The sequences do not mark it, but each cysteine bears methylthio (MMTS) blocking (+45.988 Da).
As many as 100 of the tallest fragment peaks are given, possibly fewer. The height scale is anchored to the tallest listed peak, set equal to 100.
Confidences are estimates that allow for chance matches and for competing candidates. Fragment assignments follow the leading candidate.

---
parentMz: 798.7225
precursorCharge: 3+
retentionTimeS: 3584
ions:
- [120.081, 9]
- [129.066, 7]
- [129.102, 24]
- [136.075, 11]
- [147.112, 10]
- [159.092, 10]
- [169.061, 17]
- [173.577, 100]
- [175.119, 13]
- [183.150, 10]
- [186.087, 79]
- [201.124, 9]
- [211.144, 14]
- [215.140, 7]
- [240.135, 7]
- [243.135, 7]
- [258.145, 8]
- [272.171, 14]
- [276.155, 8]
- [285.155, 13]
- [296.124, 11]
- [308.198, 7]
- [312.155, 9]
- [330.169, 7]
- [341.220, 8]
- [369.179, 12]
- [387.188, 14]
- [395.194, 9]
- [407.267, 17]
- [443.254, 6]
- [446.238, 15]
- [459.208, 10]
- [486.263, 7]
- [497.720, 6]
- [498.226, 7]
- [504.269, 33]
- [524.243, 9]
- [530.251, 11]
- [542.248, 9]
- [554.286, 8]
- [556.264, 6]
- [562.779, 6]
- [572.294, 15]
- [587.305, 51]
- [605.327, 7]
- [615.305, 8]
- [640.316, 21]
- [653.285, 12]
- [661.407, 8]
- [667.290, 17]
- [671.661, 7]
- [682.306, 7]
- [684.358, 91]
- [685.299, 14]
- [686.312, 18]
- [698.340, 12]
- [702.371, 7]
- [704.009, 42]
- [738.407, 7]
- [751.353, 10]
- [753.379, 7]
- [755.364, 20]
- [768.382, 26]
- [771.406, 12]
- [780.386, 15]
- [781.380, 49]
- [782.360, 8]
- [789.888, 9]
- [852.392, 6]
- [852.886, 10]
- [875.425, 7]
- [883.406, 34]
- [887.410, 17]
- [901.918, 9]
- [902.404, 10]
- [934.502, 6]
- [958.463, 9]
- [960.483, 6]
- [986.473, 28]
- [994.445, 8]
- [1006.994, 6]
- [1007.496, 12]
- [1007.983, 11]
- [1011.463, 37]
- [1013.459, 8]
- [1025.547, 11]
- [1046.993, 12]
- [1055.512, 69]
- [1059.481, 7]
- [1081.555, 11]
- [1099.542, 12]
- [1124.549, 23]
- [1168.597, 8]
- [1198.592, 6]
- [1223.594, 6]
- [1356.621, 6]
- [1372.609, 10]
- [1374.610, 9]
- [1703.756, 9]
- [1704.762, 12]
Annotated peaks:
m/z 169.06: b(2)-NH3
m/z 175.12: y(1)
m/z 186.09: b(2)
m/z 272.17: y(2)
m/z 285.16: b(3)
m/z 308.20: internal-PPL
m/z 341.22: internal-VIQ
m/z 407.27: internal-VPPL
m/z 446.24: y(4)
m/z 497.72: y(9)-NH3^2
m/z 498.23: y(9)-NH3^2+i
m/z 562.78: y(10)^2
m/z 640.32: y(6)
m/z 704.01: y(19)^3
m/z 751.35: y(7)-NH3
m/z 768.38: y(7)
m/z 852.39: y(15)^2
m/z 852.89: y(15)^2+i
m/z 883.41: y(8)
m/z 901.92: y(16)^2
m/z 958.46: y(17)^2
m/z 994.45: y(9)-NH3
m/z 1006.99: y(18)^2
m/z 1007.50: y(18)^2+i
m/z 1011.46: y(9)
m/z 1046.99: y(19)-NH3^2
m/z 1055.51: y(19)^2
m/z 1124.55: y(10)
m/z 1223.59: y(11)
m/z 1372.61: y(12)
m/z 1703.76: y(15)
m/z 1704.76: y(15)+i
Candidate peptides:
#1 GQVPPLVTTECVIQDQGHSSPR: very high, 99%
Mods: only the fixed ones | Molecular formula: C100H164N30O34S2 | Intensity explained: 37% | Bonds covered: 16 of 21 | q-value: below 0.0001 | Stretches of unproven order: G1-Q2, T8-E10, G17-H18

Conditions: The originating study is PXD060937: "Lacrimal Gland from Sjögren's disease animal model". Source organism: Mus musculus. The sample: material: lacrimal gland; strain: BALB/c; health: healthy control; time: 38 weeks of age; extract: urea lysate, S-Trap tryptic digest. Protein digestion was performed with trypsin. Fragmentation: HCD; instrument: Orbitrap Fusion ETD.